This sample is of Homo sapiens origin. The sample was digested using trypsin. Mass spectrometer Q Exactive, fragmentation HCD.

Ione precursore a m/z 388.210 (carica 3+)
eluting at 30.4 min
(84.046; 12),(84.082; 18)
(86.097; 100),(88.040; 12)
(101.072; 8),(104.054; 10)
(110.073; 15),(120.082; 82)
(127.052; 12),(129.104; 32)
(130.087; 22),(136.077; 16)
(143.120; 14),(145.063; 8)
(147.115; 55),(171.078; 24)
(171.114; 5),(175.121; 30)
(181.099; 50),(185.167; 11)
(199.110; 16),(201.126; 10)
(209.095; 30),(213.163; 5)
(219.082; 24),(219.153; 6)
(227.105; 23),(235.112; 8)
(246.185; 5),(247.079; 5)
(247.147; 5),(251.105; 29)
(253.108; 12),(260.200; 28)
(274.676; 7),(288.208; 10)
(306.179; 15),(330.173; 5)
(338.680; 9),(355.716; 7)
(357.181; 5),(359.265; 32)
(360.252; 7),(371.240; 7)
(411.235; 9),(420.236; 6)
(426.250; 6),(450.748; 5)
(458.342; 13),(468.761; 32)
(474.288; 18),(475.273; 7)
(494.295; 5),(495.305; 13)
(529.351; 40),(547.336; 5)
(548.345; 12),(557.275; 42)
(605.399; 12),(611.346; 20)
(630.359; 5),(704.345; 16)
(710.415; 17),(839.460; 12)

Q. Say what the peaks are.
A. y1 = 175.121 | y2 = 288.208 | y3 = 474.288 | y4 = 611.346 | y4++ = 306.179 | y5 = 710.415 | y5++ = 355.716 | y6 = 839.460 | y6++ = 420.236 | y7++ = 468.761 | b2 = 227.105 | y6-H2O++ = 411.235 | b2-H2O = 209.095 | a2 = 199.110 | immonium E-H2O = 84.046 | immonium L/I = 86.097 | immonium H = 110.073

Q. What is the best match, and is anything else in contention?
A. EPPEVHWLR (0.99)

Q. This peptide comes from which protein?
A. Tyrosine-protein kinase receptor UFO (AXL, P30530), residues 63 to 71.

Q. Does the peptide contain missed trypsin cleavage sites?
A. It has none.

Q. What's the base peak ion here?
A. The peak at m/z 86.097 comes from immonium L/I, that is, the immonium ion of leucine or isoleucine.